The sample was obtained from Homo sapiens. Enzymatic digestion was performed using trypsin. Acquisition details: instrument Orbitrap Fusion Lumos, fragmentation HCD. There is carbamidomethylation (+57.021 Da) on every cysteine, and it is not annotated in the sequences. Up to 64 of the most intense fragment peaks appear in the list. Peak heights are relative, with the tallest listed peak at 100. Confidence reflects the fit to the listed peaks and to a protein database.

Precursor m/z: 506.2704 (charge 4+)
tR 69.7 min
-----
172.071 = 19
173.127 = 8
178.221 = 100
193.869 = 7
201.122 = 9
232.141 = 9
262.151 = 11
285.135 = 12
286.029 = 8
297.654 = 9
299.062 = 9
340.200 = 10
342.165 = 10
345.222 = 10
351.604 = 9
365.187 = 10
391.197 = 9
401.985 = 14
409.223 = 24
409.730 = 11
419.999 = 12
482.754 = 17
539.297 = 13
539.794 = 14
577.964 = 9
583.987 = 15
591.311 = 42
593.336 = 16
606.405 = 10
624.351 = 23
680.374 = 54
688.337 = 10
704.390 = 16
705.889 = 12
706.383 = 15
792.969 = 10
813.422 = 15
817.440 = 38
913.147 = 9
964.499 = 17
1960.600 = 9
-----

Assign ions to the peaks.
y2 +GR (232.141), y3 +I (345.222), y5 +TF (593.336), y6 +S (680.374), y7 +H (817.440), y7^2+ (409.223), y8 +F (964.499), y8^2+ (482.754), y9^2+ +I (539.297), y11^2+ +GL (624.351), y12^2+ +Y (705.889), y14^3+ +PK(gg) (583.987), b2 +GN (172.071), b5-H2O^2+ (297.654), internal FH (285.135), internal PK(gg) (340.200), y9^2+ iso1 (539.794)

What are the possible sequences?
GNTPK(gg)YGLIFHSTFIGR (99%)

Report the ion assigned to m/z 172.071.
The signal at m/z 172.071 is annotated b2: the first 2 residues (GN), charge 1+.

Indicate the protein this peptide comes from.
Nucleolar protein 56 (NOP56, O00567), residues 343 to 359.

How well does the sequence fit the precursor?
Using the theoretical m/z of 506.2693, one obtains an error of +2.1 ppm.